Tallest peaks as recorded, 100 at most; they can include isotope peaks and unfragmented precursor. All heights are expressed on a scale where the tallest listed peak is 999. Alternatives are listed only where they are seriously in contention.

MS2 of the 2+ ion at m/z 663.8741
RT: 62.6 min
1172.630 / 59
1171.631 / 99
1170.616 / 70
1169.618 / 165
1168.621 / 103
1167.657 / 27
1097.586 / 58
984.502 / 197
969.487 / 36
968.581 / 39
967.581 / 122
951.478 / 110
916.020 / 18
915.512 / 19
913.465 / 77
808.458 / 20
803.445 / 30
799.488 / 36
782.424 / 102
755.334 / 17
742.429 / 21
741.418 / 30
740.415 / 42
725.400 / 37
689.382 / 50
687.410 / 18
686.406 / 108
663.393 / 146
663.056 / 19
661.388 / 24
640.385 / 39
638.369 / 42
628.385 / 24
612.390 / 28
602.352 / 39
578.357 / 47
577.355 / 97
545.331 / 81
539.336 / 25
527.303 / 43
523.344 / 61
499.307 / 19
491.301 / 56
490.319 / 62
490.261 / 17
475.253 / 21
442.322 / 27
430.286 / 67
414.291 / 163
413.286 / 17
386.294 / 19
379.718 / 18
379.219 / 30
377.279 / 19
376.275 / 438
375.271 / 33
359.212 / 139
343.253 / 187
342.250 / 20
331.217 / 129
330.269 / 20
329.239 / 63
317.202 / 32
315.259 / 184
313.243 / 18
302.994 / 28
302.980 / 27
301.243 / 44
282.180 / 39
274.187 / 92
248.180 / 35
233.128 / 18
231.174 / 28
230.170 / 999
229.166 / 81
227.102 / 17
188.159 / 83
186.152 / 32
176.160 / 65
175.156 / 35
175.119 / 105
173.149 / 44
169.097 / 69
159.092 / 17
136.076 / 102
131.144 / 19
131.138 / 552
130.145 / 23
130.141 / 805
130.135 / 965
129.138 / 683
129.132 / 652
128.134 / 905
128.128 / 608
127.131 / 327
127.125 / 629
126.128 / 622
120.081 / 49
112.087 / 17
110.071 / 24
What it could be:
1. (tmt)-IAMGSFDK(tmt) | near certain, 99%
Modified residues: a TMT 6/10/11-plex tag on the N-terminus and a TMT 6/10/11-plex tag on K8 | Theoretical neutral mass: 1325.7419 Da | Precursor mass error: -6.2 ppm | Intensity explained: 74% | Cleavages seen: 7 of 7 | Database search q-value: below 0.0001 | Protein match: Medium-chain specific acyl-CoA dehydrogenase, mitochondrial (ACADM, A0A3Q2HVF7) | Taxon: Equus caballus | Order not shown by the fragments: none
Fragment assignments:
120.08	imm F
126.13	reporter
127.13	reporter
127.13	reporter
128.13	reporter
128.13	reporter
129.13	reporter
129.14	reporter
130.14	reporter
130.14	reporter
130.15	reporter
131.14	reporter
131.14	reporter
230.17	tag ion
231.17	tag ion+i
315.26	a1
343.25	b1
376.28	y1
377.28	y1+i
386.29	a2
414.29	b2
491.30	y2
545.33	b3
602.35	b4
638.37	y3
661.39	a5
689.38	b5
725.40	y4
782.42	y5
913.47	y6
951.48	b7
984.50	y7

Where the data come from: Biological source: Equus caballus. Sample details: strain: Warmblood; material: gluteus medius muscle; mixed groups: myofibrillar myopathy and control horses in one TMT10 set; extract: RIPA buffer protein extract, tryptic peptides. Cleaved with trypsin. Tandem mass spectra were obtained on Q Exactive HF.